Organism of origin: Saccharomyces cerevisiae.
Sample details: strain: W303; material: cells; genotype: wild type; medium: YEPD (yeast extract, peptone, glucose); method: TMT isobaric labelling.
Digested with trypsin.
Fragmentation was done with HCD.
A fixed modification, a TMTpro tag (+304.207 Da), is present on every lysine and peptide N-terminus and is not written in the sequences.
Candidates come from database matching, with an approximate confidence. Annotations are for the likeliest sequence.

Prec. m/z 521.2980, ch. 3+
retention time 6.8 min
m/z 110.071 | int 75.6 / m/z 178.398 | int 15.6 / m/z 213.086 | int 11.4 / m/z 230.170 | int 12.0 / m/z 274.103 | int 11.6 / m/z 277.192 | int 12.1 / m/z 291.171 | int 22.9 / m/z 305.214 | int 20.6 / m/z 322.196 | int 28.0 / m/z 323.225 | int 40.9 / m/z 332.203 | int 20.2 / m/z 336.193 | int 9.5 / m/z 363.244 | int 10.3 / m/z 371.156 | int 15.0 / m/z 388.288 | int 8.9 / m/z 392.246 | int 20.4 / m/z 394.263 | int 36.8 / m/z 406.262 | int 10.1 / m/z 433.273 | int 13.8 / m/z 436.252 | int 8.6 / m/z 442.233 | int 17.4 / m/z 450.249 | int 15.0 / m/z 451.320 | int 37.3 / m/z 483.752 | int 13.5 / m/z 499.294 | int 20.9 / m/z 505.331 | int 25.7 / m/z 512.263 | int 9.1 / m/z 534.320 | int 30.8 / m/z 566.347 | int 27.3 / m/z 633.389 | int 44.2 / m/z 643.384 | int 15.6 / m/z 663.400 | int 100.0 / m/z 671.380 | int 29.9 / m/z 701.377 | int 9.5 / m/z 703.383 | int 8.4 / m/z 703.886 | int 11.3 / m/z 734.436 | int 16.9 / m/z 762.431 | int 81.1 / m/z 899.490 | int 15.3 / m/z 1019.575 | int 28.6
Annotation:
- 451.320: y1 +K
- 566.347: y2 +D
- 663.400: y3 +P
- 332.203: y3^2
- 392.246: b1 +S
- 505.331: b2 +I
- 633.389: b3 +Q
- 762.431: b4 +E
- 899.490: b5 +H
- 450.249: b5^2
- 734.436: a4
- 213.086: internal PD
- 110.071: Imm-H
- 305.214: cleaved tag
ID: SIQEHPDK
P(correct): 0.99
PTMs: only the fixed ones | Elemental formula: C56[13C]14H114N14[15N]4O21 | Calculated monoisotopic mass: 1560.8757 Da | Matched intensity: 53% | Bond coverage: 7 of 7 | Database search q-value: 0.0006 | Source protein: DnaJ-like protein 1 (DJP1, P40564) | Protein positions: 30-37 | Species: Saccharomyces cerevisiae